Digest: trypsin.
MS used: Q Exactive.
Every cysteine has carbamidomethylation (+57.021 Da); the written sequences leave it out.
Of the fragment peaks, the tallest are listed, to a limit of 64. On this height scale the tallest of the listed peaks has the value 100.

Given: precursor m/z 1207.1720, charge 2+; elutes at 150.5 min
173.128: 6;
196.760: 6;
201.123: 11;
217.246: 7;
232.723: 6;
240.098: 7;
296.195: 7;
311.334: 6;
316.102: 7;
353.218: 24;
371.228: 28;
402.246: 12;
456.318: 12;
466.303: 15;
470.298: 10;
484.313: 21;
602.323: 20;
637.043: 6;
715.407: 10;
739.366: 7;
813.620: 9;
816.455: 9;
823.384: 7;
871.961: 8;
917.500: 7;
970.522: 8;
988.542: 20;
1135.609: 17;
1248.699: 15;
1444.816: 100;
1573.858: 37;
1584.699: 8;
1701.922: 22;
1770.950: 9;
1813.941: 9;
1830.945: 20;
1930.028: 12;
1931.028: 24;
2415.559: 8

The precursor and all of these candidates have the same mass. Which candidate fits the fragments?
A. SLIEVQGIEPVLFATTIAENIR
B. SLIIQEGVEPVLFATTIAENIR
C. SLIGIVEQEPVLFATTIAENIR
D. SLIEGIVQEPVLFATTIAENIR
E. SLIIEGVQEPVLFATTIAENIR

Pick C, SLIGIVEQEPVLFATTIAENIR.

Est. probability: 99%
Labelled peaks:
y3 402.246
y5 602.323
y6 715.407
y7 816.455
y8 917.500
y9 988.542
y10 1135.609
y11 1248.699
y13 1444.816
y14 1573.858
y15 1701.922
y16 1830.945
y17 1930.028
b2 201.123
b4 371.228
b5 484.313
y9-H2O 970.522
y16-NH3 1813.941
b3-H2O 296.195
b4-H2O 353.218
b5-H2O 466.303
a2 173.128
a5 456.318
y17+i 1931.028